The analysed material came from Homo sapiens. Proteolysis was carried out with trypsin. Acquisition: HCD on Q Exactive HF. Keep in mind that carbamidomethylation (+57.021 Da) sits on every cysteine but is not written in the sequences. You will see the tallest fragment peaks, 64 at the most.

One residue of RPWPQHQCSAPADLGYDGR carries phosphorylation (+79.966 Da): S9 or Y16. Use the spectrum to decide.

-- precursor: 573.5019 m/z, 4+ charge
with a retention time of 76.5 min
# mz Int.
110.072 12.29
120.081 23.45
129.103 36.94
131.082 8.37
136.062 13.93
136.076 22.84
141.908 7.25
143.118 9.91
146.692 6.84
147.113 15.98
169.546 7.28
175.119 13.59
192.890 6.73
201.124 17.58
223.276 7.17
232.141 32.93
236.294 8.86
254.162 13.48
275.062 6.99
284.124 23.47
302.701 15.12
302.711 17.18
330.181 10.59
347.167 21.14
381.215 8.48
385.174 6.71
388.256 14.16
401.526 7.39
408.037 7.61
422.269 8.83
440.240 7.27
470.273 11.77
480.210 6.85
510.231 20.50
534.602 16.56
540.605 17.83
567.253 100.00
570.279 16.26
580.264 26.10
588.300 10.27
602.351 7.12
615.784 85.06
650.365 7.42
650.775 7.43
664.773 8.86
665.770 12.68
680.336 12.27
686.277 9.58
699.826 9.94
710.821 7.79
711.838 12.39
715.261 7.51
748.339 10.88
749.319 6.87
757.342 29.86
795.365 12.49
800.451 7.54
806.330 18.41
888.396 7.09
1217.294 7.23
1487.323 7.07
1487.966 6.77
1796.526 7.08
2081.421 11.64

The peptide is RPWPQHQCS(ph)APADLGYDGR; the site is S9. S9, not Y16, is consistent with y4 at 510.231, y5 at 567.253 and b13++ at 806.330.

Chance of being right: 99%
Ion assignments: 175.119 [y1], 232.141 [y2], 347.167 [y3], 510.231 [y4], 567.253 [y5], 680.336 [y6], 795.365 [y7], 254.162 [b2], 440.240 [b3], 664.773 [b10++], 806.330 [b13++], 580.264 [b9-H3PO4++], 615.784 [b10-H3PO4++], 699.826 [b12-H3PO4++], 757.342 [b13-H3PO4++], 284.124 [internal PAD], 110.072 [immonium H], 136.076 [immonium Y]